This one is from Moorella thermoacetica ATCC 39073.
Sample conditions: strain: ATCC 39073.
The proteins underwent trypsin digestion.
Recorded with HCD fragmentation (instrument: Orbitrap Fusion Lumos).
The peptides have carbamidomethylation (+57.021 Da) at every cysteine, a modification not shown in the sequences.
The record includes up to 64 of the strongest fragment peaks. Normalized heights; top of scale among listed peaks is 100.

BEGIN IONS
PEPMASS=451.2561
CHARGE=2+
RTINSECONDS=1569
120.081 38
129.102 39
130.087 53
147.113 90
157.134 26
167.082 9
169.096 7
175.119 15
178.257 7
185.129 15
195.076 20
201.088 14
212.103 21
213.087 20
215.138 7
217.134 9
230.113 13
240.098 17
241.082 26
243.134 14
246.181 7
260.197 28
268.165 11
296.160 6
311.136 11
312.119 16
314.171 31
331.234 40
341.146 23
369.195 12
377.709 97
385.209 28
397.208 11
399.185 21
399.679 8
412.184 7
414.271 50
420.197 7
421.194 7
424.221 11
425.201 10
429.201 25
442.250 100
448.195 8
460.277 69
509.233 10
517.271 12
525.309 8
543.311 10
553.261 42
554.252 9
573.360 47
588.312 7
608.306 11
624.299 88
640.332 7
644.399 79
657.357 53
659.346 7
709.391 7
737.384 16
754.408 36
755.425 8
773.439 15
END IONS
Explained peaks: 129.102 -> y1-H2O+, 130.087 -> y1-NH3+, 147.113 -> y1+, 157.134 -> int. AL-CO, 185.129 -> int. AL, 201.088 -> int. EA, 215.138 -> int. LE-CO, 230.113 -> a2+, 240.098 -> b2-H2O+, 241.082 -> b2-NH3+, 243.134 -> int. LE, 260.197 -> y2+, 296.160 -> int. EAL-H2O, 311.136 -> b3-H2O+, 312.119 -> b3-NH3+, 314.171 -> int. EAL, 331.234 -> y3+, 385.209 -> int. ALEA, 424.221 -> b4-H2O+, 425.201 -> b4-NH3+, 442.250 -> precursor-H2O++, 460.277 -> y4+, 553.261 -> b5-H2O+, 554.252 -> b5-NH3+, 573.360 -> y5+, 624.299 -> b6-H2O+, 644.399 -> y6+, 737.384 -> b7-H2O+, 755.425 -> y7-H2O+, 773.439 -> y7+
Rank 1: QEALEAIK
P(correct): 90%
Mods: none
Monoisotopic mass: 900.4916 Da
Matched intensity: 61%
Backbone bonds with an ion: 7 of 7
Precursor neutral mass: 900.498 Da
Residues whose order the peaks leave open: none
Another precursor seems to contribute: FPNEPAVK (2+), giving 246.181 -> y2+, 414.271 -> y4+, 543.311 -> y5+, 657.357 -> y6+, 754.408 -> y7+